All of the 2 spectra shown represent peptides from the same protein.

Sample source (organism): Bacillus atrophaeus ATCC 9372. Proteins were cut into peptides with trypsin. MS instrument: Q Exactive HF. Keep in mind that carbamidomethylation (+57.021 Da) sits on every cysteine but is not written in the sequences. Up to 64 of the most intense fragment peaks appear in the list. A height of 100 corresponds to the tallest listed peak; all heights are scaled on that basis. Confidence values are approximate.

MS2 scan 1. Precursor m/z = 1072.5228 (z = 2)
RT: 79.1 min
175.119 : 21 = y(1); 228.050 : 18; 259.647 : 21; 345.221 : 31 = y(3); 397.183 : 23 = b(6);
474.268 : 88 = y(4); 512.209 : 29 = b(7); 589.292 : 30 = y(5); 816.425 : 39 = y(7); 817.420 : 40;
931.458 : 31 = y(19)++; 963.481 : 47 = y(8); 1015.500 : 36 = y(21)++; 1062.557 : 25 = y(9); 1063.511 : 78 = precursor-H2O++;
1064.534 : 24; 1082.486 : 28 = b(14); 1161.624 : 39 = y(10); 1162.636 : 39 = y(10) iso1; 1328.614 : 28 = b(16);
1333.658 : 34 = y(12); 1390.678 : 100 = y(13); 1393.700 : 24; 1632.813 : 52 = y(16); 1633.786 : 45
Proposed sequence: GGPAGGDGGKGGDVVFQVDEGLR
Posterior probability: 99%
Also possible: n/a

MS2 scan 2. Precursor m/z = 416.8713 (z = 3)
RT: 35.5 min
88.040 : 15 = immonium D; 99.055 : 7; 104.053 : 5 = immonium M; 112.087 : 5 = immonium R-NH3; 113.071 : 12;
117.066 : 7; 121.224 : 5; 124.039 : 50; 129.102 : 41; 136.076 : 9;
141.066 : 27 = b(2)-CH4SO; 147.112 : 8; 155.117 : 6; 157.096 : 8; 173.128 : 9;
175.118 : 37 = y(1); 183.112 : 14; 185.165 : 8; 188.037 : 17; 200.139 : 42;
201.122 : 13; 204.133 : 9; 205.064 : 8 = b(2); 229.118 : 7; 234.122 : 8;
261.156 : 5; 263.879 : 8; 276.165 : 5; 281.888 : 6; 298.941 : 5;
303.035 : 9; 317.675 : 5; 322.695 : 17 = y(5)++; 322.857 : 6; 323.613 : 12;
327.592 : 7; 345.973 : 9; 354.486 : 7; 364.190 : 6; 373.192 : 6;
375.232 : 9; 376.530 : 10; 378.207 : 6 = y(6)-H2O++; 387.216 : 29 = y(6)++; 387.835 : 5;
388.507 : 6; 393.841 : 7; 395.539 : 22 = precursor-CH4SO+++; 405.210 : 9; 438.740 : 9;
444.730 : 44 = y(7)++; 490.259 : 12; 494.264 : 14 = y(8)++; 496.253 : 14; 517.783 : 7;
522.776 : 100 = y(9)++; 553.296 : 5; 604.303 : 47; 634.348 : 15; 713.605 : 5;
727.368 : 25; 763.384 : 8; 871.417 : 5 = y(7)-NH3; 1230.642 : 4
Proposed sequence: GM(+15.99)GVDEALRER
Posterior probability: 99%
Also possible: n/a

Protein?
GTPase Obg (obgE, A0ABM5LZJ7).

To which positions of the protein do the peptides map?
GGPAGGDGGKGGDVVFQVDEGLR (31-53), GMGVDEALRER (399-409).

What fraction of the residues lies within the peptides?
8% of the protein: 34 of 428 residues.